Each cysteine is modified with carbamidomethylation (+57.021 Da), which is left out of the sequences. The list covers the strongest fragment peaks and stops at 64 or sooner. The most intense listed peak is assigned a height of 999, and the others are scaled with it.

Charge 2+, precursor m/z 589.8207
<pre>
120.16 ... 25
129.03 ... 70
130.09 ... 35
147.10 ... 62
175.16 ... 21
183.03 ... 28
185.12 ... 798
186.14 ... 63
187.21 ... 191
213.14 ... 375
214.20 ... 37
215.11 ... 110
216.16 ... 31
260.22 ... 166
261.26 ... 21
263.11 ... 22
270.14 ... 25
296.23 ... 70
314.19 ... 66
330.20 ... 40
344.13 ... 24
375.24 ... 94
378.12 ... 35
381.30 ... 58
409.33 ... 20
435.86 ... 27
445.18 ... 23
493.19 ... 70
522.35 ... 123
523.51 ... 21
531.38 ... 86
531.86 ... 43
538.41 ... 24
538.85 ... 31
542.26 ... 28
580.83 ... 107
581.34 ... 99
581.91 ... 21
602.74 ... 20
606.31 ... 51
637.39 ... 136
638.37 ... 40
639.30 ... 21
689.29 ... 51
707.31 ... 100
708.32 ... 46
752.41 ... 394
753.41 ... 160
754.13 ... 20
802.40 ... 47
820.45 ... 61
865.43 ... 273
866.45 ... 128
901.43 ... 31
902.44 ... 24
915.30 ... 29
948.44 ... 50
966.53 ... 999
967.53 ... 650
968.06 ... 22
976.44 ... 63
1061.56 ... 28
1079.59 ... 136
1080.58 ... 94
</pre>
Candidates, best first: {"VLTLDDFDLK": "99%"}
Mods: none; Elemental formula: C54H87N11O18; Monoisotopic mass: 1177.6231 Da; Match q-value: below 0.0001; Protein: Phosphoglycerate kinase (pgk, A9A1Y3); Observed mass: 1177.627 Da; Residues whose order the peaks leave open: none
Fragment matches: 147.10 -> y1, 260.22 -> y2, 375.24 -> y3, 522.35 -> y4, 637.39 -> y5, 752.41 -> y6, 865.43 -> y7, 966.53 -> y8, 1079.59 -> y9, 213.14 -> b2, 314.19 -> b3, 542.26 -> b5, 129.03 -> y1-H2O, 948.44 -> y8-H2O, 1061.56 -> y9-H2O, 531.38 -> y9-H2O++, 296.23 -> b3-H2O, 409.33 -> b4-H2O, 901.43 -> b8-H2O, 185.12 -> a2, 580.83 -> parent-H2O++, 120.16 -> immonium F, 523.51 -> y4 13C, 638.37 -> y5 13C, 753.41 -> y6 13C, 866.45 -> y7 13C, 967.53 -> y8 13C, 1080.58 -> y9 13C

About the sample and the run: The origin of the sample is Nitrosopumilus maritimus SCM1. Sample conditions: strain: SCM1; material: whole cells; medium: trace metal clean medium with 1 mM ammonia. Peptides were generated by digestion with trypsin. Instrument for these spectra: Orbitrap Fusion. Fragment m/z values are accurate only to about 0.5.